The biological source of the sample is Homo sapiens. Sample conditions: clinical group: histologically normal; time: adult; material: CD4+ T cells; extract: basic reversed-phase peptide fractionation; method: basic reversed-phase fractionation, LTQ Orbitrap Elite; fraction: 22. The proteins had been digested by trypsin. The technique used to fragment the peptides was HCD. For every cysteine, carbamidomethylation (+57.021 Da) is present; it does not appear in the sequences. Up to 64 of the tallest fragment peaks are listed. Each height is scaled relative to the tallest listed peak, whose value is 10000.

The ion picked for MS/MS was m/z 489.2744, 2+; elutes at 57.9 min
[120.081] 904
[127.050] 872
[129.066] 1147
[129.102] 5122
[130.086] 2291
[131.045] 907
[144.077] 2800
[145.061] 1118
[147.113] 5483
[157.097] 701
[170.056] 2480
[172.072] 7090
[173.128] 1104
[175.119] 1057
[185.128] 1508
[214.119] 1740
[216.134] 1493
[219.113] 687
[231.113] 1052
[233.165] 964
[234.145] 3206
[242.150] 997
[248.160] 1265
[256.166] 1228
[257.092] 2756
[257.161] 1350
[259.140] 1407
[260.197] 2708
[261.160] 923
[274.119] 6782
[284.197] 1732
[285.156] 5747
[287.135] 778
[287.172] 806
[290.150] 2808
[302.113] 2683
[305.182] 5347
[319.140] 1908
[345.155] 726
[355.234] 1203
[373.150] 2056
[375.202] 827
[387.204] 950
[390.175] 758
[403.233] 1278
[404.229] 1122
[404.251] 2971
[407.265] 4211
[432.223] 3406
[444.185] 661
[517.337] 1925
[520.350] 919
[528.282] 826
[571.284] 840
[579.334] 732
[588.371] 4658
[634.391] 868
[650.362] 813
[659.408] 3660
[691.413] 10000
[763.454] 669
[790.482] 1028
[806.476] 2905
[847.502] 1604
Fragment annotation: {"120.081": "imm F", "129.102": "y1-H2O+", "130.086": "y1-NH3+", "144.077": "a1+", "147.113": "y1+", "172.072": "b1+", "216.134": "y2-H2O+", "234.145": "y2+", "256.166": "internal-AAL", "284.197": "internal-ALV", "287.172": "y3-H2O+", "290.150": "internal-FAA", "302.113": "b2-NH3+", "305.182": "y3+", "319.140": "b2+", "355.234": "internal-AALV", "373.150": "b3-NH3+", "390.175": "b3+", "403.233": "internal-FAAL", "404.251": "y4+", "444.185": "b4-NH3+", "517.337": "y5+", "588.371": "y6+", "659.408": "y7+", "806.476": "y8+"}
Shortlist: {"[Carbamyl]-QFAALVASK": 0.99}
PTMs: carbamylation on the N-terminus
Elemental formula: C44H72N12O13
Backbone bonds with an ion: 8 of 8
From protein: 26S proteasome non-ATPase regulatory subunit 1 (PSMD1, Q99460)
Organism: Homo sapiens
Observed mass: 976.534 Da
Order not fixed by the main ion series: none